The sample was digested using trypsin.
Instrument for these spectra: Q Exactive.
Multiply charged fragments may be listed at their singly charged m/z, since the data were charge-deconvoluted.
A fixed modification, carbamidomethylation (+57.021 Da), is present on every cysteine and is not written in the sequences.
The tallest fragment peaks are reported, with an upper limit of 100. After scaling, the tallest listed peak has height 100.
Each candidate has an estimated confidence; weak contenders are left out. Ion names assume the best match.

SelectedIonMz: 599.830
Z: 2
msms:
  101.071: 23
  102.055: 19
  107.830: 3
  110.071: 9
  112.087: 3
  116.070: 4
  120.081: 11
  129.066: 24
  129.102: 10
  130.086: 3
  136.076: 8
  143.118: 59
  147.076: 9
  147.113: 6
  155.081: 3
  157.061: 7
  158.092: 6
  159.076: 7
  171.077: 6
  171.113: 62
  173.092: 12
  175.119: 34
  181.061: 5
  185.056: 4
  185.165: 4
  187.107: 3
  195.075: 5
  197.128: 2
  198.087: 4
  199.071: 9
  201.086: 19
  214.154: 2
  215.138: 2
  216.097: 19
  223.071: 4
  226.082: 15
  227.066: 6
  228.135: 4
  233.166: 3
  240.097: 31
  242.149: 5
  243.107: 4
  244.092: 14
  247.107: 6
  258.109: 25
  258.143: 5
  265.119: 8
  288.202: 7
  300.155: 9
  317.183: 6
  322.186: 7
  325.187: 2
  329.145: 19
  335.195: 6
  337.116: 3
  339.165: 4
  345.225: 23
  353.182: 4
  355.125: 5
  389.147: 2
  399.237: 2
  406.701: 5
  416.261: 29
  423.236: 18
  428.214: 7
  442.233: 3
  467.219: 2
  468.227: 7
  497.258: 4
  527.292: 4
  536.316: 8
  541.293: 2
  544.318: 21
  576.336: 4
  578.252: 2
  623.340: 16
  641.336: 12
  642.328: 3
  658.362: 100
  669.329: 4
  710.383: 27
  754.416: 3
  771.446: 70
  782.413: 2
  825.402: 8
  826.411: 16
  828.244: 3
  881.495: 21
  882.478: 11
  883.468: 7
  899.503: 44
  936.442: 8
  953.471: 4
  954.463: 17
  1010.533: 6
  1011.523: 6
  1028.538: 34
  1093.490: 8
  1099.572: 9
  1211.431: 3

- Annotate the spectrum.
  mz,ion
101.071,imm Q
102.055,imm E
112.087,imm R-NH3
129.066,internal AG
143.118,a2
158.092,y1-NH3
171.113,b2
173.092,internal AE-CO
175.119,y1
201.086,internal AE
214.154,internal QL-CO
228.135,internal LN
240.097,internal EQ-H2O
242.149,internal QL
243.107,internal NQ
258.109,internal EQ
288.202,y2
300.155,b3
329.145,internal AEQ
345.225,y3
399.237,y4-NH3
416.261,y4
428.214,b4
527.292,y5-NH3
541.293,b5
544.318,y5
641.336,y6-NH3
658.362,y6
754.416,y7-NH3
771.446,y7
882.478,y8-NH3
899.503,y8
1010.533,y9-H2O
1011.523,y9-NH3
1028.538,y9

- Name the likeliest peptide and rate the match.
  VAEQLNQAGLR
Match probability: 99%
Close rivals: none in contention